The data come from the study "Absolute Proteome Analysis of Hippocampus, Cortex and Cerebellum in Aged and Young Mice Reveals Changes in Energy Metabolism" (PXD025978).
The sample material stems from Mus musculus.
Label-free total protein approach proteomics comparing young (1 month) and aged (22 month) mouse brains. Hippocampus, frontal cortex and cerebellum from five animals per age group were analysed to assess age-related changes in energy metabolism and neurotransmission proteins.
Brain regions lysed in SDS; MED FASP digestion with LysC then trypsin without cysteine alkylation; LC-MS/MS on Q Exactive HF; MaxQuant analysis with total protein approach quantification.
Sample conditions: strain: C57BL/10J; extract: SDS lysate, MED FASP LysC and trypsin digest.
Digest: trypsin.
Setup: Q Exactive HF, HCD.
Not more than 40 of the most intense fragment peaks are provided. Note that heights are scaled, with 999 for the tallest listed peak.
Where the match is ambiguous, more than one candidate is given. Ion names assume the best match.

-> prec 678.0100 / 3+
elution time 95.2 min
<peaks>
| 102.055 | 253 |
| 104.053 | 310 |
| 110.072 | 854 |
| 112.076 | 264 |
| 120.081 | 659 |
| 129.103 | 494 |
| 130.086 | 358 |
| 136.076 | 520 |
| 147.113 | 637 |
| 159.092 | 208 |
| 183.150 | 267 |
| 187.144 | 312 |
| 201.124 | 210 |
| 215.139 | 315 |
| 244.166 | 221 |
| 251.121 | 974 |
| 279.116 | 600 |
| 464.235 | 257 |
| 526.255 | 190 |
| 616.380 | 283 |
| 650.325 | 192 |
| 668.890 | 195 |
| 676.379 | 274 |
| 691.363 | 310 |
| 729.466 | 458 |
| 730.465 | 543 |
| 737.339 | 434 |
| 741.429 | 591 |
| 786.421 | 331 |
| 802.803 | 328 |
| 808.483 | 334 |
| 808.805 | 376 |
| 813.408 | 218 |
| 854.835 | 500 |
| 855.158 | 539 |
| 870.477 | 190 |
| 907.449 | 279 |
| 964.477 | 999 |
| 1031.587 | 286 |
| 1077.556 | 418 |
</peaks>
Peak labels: 147.113 -> y1, 737.339 -> y5, 215.139 -> b2, 129.103 -> y1-H2O, 130.086 -> y1-NH3, 187.144 -> a2, 244.166 -> a3, 102.055 -> imm E, 104.053 -> imm M, 159.092 -> imm W
Top candidate: TLGTAAAGPELAELQEM(ox)WK
Confidence: possible
Neutral mass: 2031.008 Da